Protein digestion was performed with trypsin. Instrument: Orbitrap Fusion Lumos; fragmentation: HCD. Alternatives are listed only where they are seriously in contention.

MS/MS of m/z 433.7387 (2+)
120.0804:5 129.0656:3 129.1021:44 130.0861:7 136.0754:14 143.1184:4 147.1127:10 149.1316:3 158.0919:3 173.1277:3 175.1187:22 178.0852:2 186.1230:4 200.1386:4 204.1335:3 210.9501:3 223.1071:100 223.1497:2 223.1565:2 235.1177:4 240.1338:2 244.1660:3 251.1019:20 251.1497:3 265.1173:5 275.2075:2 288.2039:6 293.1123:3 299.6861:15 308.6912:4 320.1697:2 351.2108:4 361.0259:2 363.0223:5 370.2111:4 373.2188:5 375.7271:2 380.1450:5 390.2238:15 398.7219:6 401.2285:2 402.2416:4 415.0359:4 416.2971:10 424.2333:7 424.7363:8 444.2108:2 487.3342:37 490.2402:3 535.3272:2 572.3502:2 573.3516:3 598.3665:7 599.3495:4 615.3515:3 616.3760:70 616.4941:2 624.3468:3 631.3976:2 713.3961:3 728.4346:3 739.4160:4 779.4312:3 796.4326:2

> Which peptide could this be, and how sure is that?
SYEAKLR [very strong, 99%]

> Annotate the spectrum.
175.1187: y1; 288.2039: y2; 416.2971: y3; 487.3342: y4; 616.3760: y5; 308.6912: y5++; 390.2238: y6++; 251.1019: b2; 380.1450: b3; 158.0919: y1-NH3; 598.3665: y5-H2O; 599.3495: y5-NH3; 299.6861: y5-H2O++; 223.1071: a2; 424.7363: precursor-H2O++; 200.1386: AK internal; 265.1173: YE-CO internal; 293.1123: YE internal; 136.0754: imm Y